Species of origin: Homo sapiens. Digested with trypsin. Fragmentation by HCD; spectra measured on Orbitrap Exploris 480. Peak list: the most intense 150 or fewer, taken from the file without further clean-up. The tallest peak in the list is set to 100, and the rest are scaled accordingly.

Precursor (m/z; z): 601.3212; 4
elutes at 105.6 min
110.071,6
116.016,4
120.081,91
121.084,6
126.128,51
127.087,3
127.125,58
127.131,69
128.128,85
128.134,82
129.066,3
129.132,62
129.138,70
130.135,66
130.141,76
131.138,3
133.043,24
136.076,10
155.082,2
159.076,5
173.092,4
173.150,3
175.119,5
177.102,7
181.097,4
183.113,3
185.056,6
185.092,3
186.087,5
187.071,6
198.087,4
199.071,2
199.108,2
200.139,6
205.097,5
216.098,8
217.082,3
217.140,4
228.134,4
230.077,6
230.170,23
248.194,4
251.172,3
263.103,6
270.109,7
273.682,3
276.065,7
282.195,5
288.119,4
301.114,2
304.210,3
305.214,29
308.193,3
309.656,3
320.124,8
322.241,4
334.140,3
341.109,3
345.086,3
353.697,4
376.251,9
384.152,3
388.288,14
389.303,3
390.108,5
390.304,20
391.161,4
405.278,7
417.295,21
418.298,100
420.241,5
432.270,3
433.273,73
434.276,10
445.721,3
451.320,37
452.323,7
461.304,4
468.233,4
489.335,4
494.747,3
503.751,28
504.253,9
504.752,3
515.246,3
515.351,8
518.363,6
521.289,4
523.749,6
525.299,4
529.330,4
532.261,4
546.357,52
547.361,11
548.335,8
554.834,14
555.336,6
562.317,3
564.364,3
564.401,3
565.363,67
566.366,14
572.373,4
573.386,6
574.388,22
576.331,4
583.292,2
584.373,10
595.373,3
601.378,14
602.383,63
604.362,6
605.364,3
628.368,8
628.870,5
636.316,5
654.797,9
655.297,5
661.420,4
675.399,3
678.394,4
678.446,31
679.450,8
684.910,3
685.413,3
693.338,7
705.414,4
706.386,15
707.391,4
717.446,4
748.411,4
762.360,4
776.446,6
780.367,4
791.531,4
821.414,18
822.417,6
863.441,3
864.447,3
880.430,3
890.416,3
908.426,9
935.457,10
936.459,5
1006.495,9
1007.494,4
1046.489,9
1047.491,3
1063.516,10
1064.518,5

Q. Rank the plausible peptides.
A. (+304.21)-QLC(+57.02)DNAGFDATNILNK(+304.21)
Est. probability: 0.99

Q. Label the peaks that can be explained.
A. imm F = 120.081 | imm F iso1 = 121.084 | reporter = 126.128 | reporter = 127.125 | reporter = 127.131 | reporter = 128.128 | reporter = 128.134 | AG internal = 129.066 | reporter = 129.132 | reporter = 129.138 | reporter = 130.135 | reporter = 130.141 | reporter = 131.138 | imm C(cam) = 133.043 | AT-H2O internal = 155.082 | DA-CO internal = 159.076 | AT internal = 173.092 | GF-CO internal = 177.102 | NA internal = 186.087 | DA internal = 187.071 | TN-H2O internal = 198.087 | NI-CO internal = 200.139 | GF internal = 205.097 | TN internal = 216.098 | NI internal = 228.134 | DN internal = 230.077 | FD internal = 263.103 | DAT-H2O internal = 270.109 | C(+57.02)D internal = 276.065 | DAT internal = 288.119 | DNA internal = 301.114 | tag ion = 305.214 | GFD internal = 320.124 | FDA internal = 334.140 | C(+57.02)DN internal = 390.108 | AGFD internal = 391.161 | a1 = 405.278 | b1 = 433.273 | b1 iso1 = 434.276 | y1 = 451.320 | y1 iso1 = 452.323 | a2 = 518.363 | b2-NH3 = 529.330 | b2 = 546.357 | b2 iso1 = 547.361 | y2-NH3 = 548.335 | y2 = 565.363 | y2 iso1 = 566.366 | y3-NH3 = 661.420 | a3 = 678.394 | y3 = 678.446 | y3 iso1 = 679.450 | b3 = 706.386 | b3 iso1 = 707.391 | y4 = 791.531 | b4 = 821.414 | b4 iso1 = 822.417 | b5 = 935.457 | b5 iso1 = 936.459 | b6 = 1006.495 | b6 iso1 = 1007.494 | b7-NH3 = 1046.489 | b7-NH3 iso1 = 1047.491 | b7 = 1063.516 | b7 iso1 = 1064.518

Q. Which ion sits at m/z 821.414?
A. The signal at m/z 821.414 corresponds to b4, namely the first 4 residues (QLCD), charge 1+.